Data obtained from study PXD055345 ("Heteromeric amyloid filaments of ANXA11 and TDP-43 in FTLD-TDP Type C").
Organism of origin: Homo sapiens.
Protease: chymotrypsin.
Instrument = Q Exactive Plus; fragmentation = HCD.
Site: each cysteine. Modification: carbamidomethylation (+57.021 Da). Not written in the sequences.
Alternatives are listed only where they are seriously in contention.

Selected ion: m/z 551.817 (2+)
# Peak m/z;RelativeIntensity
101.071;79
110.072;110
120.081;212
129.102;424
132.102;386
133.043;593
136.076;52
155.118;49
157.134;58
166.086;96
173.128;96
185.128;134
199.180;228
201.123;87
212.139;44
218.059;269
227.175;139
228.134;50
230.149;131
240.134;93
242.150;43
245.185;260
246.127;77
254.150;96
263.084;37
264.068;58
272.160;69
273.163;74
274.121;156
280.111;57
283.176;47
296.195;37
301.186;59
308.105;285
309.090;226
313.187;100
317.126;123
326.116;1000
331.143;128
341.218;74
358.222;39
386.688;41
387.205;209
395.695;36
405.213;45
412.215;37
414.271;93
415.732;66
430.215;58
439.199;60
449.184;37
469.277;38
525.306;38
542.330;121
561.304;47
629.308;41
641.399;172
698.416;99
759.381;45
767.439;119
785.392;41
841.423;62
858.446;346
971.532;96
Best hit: TKALQVGCLL, 0.99
PTMs: only the fixed ones
Molecular formula: C48H87N13O14S
Theoretical neutral mass: 1101.6216 Da
Source protein: AP-2 complex subunit alpha-1 (AP2A1, O95782)
Taxon: Homo sapiens
Precursor neutral mass: 1101.619 Da
Peak assignments:
101.071,imm. Q
132.102,y1
133.043,imm. C(cam)
212.139,b2-H2O
227.175,y2-H2O
230.149,b2
245.185,y2
283.176,b3-H2O
301.186,b3
313.187,internal-ALQ
317.126,internal-VGC
331.143,internal-GCL
341.218,internal-LQV
387.205,y3-H2O
405.213,y3
414.271,b4
525.306,b5-NH3
542.330,b5
561.304,y5
641.399,b6
698.416,b7
841.423,b8-NH3
858.446,b8
971.532,b9